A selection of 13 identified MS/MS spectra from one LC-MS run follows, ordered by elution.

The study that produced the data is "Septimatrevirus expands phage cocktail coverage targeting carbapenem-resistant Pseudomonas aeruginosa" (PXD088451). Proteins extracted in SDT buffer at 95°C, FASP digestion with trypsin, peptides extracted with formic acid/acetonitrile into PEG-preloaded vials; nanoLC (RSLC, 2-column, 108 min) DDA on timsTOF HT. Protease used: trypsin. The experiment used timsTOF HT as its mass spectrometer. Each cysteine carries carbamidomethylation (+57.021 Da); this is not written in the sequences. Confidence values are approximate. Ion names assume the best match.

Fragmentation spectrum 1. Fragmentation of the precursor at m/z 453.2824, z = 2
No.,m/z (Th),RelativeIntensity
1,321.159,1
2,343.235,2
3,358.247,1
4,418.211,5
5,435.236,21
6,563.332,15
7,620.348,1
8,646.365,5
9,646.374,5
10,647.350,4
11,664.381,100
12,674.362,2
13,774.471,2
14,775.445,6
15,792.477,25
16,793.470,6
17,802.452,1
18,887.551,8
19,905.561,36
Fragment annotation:
- y2-NH3, 321.159
- b3, 343.235
- int. KTK, 358.247
- y3-NH3, 418.211
- y3, 435.236
- y4, 563.332
- y5-H2O, 646.365
- y5-NH3, 647.350
- y5, 664.381
- y6-H2O, 774.471
- y6-NH3, 775.445
- y6, 792.477
- prec, 905.561
Suggested sequence: LKTKPYR [99%]
Formula: C42H72N12O10
Calculated mass: 904.5494 Da

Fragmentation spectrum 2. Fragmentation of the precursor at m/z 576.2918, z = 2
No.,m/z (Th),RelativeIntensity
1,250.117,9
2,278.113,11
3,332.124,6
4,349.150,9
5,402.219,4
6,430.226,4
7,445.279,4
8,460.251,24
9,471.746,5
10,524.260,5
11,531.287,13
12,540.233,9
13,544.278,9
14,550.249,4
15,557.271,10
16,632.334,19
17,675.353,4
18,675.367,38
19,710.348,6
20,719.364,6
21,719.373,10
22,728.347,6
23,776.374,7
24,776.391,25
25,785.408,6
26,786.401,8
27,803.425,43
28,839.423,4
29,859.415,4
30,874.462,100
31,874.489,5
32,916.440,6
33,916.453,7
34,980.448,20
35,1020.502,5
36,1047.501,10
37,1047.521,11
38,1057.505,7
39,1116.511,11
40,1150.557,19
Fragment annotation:
- a2, 250.117
- b2, 278.113
- b3-NH3, 332.124
- b3, 349.150
- y7++, 402.219
- y4, 445.279
- y6, 675.367
- y7-H2O, 785.408
- y7-NH3, 786.401
- y7, 803.425
- y8, 874.462
- y9-NH3, 1020.502
Suggested sequence: NYAQTEQAVK [90%]
Formula: C49H78N14O18
Calculated mass: 1150.5619 Da
Likely co-fragmented peptide: AVGM[+15.9949]GSTAPTSR/2 at m/z 575.78, with y4 460.251, y5 531.287, y6 632.334, y7 719.364, y8 776.391, y10 980.448

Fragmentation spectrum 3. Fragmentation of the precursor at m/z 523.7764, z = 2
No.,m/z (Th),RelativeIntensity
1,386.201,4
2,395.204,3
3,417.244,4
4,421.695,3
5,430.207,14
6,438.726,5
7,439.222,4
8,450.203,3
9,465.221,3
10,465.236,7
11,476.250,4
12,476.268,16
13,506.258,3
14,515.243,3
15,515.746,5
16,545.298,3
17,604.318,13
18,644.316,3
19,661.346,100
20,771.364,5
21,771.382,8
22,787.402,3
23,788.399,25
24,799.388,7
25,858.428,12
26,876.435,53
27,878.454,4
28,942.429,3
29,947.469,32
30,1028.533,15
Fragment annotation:
- b4, 386.201
- y7++, 395.204
- y8-NH3++, 430.207
- y8++, 438.726
- y9-H2O++, 465.236
- y4, 476.268
- y5, 604.318
- y6-NH3, 644.316
- y6, 661.346
- y8-H2O, 858.428
- y8, 876.435
- y9, 947.469
Suggested sequence: VASQGQGMIR [99%]
Formula: C42H75N15O14S
Calculated mass: 1045.5339 Da

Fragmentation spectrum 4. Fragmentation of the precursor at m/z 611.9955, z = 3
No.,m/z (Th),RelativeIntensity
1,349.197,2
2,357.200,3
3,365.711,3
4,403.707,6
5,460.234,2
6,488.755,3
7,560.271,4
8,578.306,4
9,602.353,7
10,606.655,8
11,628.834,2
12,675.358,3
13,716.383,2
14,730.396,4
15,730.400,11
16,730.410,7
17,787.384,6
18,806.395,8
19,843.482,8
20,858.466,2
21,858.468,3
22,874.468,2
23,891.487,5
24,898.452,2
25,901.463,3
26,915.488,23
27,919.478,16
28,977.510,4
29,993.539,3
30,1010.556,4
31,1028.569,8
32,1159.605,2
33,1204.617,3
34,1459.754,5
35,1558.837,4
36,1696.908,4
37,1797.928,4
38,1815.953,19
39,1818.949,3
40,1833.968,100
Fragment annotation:
- b3-H2O, 349.197
- y7-NH3++, 357.200
- y7++, 365.711
- b7++, 403.707
- b9++, 488.755
- b5, 578.306
- y6, 602.353
- y12++, 628.834
- b6, 675.358
- y7, 730.410
- b7, 806.395
- y8, 858.468
- a8, 891.487
- y9-NH3, 898.452
- b8-H2O, 901.463
- y9, 915.488
- b8, 919.478
- y10-H2O, 1010.556
- y10, 1028.569
- y11, 1159.605
- b14, 1459.754
- b15, 1558.837
- y16, 1696.908
- prec, 1833.968
Suggested sequence: HTKPNPMLGQQGGIVEK [99%]
Formula: C79H132N24O24S
Calculated mass: 1832.9567 Da

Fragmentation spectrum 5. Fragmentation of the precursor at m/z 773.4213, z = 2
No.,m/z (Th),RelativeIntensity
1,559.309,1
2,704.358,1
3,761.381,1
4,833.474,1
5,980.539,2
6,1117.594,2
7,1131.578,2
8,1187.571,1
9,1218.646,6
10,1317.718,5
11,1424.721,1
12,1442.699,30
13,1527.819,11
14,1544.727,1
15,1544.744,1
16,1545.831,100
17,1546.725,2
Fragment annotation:
- y10++, 559.309
- y8, 833.474
- y9, 980.539
- y10, 1117.594
- b11, 1187.571
- y11, 1218.646
- y12, 1317.718
- prec, 1545.831
Suggested sequence: EVVTHFNTTASLVK [90%]
Formula: C69H112N18O22
Calculated mass: 1544.8199 Da

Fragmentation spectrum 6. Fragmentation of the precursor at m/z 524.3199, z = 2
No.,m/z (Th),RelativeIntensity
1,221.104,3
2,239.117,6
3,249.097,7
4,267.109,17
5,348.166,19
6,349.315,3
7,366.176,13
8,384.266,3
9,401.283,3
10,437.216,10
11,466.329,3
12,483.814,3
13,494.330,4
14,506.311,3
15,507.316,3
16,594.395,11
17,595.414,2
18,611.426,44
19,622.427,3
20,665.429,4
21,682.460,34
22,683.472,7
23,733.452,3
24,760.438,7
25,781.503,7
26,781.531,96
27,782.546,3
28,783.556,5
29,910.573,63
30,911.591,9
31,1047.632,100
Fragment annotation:
- a2, 239.117
- b2-H2O, 249.097
- b2, 267.109
- b3-H2O, 348.166
- b3, 366.176
- y3-NH3, 384.266
- y3, 401.283
- b4, 437.216
- y5-NH3, 594.395
- y5, 611.426
- y6-NH3, 665.429
- y6, 682.460
- b7, 760.438
- y7, 781.531
- y8, 910.573
- prec, 1047.632
Suggested sequence: HEVAPLLLR [99%]
Formula: C48H82N14O12
Calculated mass: 1046.6237 Da

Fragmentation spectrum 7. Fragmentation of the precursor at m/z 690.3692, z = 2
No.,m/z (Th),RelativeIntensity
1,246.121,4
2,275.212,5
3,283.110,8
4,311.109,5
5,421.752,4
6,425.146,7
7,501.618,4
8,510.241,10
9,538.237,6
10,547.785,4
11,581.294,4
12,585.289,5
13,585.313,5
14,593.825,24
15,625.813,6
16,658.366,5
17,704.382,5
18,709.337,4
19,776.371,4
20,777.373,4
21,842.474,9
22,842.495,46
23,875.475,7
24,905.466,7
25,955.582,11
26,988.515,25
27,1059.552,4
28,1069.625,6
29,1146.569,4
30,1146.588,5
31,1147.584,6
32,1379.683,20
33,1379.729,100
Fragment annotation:
- y2, 275.212
- a2, 283.110
- b2, 311.109
- y7++, 421.752
- b3, 425.146
- a4, 510.241
- b4, 538.237
- prec-CH4SO++, 658.366
- y7, 842.495
- y8, 955.582
- y9, 1069.625
- prec, 1379.729
Suggested sequence: M[+15.9949]YNIPELDIKK [90%]
Formula: C62H102N14O19S
Calculated mass: 1378.7166 Da

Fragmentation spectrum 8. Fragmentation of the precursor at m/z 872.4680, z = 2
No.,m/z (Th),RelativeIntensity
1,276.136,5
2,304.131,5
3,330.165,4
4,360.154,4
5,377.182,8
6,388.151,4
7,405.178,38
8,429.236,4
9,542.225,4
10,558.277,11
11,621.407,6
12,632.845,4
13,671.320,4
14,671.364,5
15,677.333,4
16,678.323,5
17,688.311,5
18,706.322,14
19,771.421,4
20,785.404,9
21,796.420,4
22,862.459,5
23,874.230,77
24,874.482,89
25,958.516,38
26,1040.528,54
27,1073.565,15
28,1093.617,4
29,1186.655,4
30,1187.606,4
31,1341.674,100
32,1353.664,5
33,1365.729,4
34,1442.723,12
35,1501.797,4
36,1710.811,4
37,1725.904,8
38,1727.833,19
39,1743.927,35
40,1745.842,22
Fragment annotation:
- b3, 330.165
- b4, 429.236
- b5, 558.277
- b6, 671.364
- b7, 785.404
- y8, 862.459
- y10, 1073.565
- y11, 1186.655
- b13, 1353.664
- y14, 1501.797
- prec, 1743.927
Suggested sequence: IESVELNPDLSGVLMK [90%]
Formula: C76H130N18O26S
Calculated mass: 1742.9124 Da

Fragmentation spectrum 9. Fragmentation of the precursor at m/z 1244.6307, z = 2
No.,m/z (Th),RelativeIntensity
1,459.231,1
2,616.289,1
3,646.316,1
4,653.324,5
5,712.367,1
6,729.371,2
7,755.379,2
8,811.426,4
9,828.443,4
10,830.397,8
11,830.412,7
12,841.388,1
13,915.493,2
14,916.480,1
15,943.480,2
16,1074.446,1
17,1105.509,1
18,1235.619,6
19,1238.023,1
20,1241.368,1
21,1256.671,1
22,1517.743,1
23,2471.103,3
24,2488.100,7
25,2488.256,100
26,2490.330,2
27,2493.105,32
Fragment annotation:
- b6, 616.289
- y6, 646.316
- b7, 729.371
- b8-NH3, 811.426
- b8, 828.443
- y8, 830.397
- b9, 915.493
- y9, 943.480
- prec-H2O++, 1235.619
- y12, 1256.671
- prec, 2488.256
Suggested sequence: TENLGTLVSGPYIEALPSSTPGER [90%]
Formula: C108H174N28O39
Calculated mass: 2487.2493 Da

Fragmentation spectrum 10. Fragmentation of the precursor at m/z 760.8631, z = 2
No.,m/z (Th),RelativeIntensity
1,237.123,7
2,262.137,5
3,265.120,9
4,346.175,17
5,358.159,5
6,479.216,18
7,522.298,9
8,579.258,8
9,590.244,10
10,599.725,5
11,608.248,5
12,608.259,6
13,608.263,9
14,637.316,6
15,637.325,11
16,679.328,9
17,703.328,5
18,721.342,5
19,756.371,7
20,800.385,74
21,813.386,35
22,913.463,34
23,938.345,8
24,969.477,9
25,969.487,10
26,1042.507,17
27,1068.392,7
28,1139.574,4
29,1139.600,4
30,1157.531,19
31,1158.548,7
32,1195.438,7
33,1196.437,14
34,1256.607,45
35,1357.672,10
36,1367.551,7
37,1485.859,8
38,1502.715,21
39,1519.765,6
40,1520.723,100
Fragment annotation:
- a2, 237.123
- y2, 262.137
- b2, 265.120
- b3-H2O, 346.175
- int. DEI, 358.159
- b4, 479.216
- y4, 522.298
- b5-H2O, 590.244
- b5, 608.259
- y5, 637.316
- y11++, 679.328
- b6-H2O, 703.328
- b6, 721.342
- y6, 800.385
- y7, 913.463
- y8, 1042.507
- y9, 1157.531
- y10, 1256.607
- y11, 1357.672
- prec, 1520.723
Suggested sequence: YTVDEIYDFLDK [99%]
Formula: C71H101N13O24
Calculated mass: 1519.7082 Da

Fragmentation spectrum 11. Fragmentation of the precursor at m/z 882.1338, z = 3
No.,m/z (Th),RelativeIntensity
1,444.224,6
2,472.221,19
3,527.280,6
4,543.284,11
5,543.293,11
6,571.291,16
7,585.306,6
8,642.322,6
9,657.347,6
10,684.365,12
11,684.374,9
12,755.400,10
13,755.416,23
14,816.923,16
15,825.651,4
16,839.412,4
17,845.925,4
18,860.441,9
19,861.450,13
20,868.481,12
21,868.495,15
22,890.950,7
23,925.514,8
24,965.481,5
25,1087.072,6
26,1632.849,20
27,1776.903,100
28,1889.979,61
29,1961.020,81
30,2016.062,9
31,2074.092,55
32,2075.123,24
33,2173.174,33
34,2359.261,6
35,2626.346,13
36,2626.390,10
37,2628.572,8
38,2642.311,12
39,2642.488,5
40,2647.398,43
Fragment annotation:
- a4, 444.224
- b4, 472.221
- a5, 543.293
- b5, 571.291
- y13-H2O++, 657.347
- b6, 684.374
- b7, 755.416
- y16++, 816.923
- y17++, 860.441
- b8, 868.495
- b9, 925.514
- y22++, 1087.072
- y16, 1632.849
- y18, 1776.903
- y19, 1889.979
- y20, 1961.020
- y21, 2074.092
- y22, 2173.174
- y23, 2359.261
Suggested sequence: VGEWVLAIGSPFGFDHSVTAGIVSAK [90%]
Formula: C123H186N30O35
Calculated mass: 2643.3697 Da

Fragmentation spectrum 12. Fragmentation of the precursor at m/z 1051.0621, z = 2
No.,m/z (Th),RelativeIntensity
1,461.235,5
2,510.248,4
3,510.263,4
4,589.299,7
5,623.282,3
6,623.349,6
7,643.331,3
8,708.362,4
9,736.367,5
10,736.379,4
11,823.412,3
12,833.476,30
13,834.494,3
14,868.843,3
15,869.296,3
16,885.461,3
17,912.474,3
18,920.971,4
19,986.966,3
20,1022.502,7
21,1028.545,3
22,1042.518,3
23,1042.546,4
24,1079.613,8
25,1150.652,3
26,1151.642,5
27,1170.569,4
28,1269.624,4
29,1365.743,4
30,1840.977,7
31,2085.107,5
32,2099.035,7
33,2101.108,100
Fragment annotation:
- b4, 461.235
- y4, 510.263
- b6, 589.299
- y5, 623.349
- b7, 736.367
- b8, 823.412
- y7, 833.476
- y16++, 885.461
- y17-NH3++, 912.474
- y17++, 920.971
- b10, 1022.502
- prec-NH3++, 1042.546
- y9, 1079.613
- y10, 1150.652
- y12, 1365.743
- y17, 1840.977
- prec, 2101.108
Suggested sequence: IFAEGAFSQAFVPILAEYK [99%]
Formula: C102H149N21O27
Calculated mass: 2100.0932 Da

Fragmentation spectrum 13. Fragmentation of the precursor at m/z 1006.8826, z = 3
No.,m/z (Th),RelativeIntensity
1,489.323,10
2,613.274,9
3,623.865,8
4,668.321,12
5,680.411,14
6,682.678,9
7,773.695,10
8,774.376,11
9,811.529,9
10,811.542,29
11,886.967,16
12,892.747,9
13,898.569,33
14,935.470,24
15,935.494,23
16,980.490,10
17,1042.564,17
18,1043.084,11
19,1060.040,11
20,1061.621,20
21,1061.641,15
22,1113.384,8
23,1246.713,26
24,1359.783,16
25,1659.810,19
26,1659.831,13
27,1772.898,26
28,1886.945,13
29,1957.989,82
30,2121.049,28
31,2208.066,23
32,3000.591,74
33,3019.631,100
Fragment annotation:
- y11++, 623.865
- b7, 668.321
- y12++, 680.411
- y7, 811.542
- y8, 898.569
- b10, 935.494
- y19++, 1042.564
- y9, 1061.641
- y11, 1246.713
- y12, 1359.783
- b17, 1659.831
- b18, 1772.898
- b19, 1886.945
- b20, 1957.989
- b21, 2121.049
- b22, 2208.066
Suggested sequence: APVDGEVGPIPAEQGELINAYSPLLTLVR [90%]
Formula: C136H220N34O43
Calculated mass: 3017.6074 Da